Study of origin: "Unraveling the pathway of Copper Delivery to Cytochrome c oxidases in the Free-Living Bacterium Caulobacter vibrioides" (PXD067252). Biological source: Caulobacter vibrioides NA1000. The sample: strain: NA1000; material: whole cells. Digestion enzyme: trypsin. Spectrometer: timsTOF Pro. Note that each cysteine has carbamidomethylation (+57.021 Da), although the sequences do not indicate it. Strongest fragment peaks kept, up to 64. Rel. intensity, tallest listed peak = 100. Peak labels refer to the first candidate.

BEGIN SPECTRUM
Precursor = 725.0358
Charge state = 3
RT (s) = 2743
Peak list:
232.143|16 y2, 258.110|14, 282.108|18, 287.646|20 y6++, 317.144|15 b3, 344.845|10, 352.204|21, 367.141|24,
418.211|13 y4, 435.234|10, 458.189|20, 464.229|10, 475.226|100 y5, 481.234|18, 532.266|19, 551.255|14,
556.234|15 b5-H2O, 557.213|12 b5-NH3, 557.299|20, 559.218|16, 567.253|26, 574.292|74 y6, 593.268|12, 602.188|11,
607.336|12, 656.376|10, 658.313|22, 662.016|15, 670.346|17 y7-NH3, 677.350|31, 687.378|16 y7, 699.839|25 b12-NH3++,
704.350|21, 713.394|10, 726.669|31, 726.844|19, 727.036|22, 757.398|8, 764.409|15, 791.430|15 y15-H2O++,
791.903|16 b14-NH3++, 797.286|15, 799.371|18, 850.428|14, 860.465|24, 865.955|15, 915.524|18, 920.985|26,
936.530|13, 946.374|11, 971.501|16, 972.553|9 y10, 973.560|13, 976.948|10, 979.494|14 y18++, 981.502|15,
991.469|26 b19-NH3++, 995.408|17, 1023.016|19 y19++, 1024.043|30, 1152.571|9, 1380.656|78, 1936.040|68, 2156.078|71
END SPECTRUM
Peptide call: QSTQEELFHTLTALVGEGGR
Posterior probability: 90%
Chemical formula: C93H149N27O33; Theoretical neutral mass: 2172.0811 Da; Matched intensity: 31%; Protein match: Chromosomal replication initiator protein DnaA (dnaA, B8GWW5); Protein's organism: Caulobacter vibrioides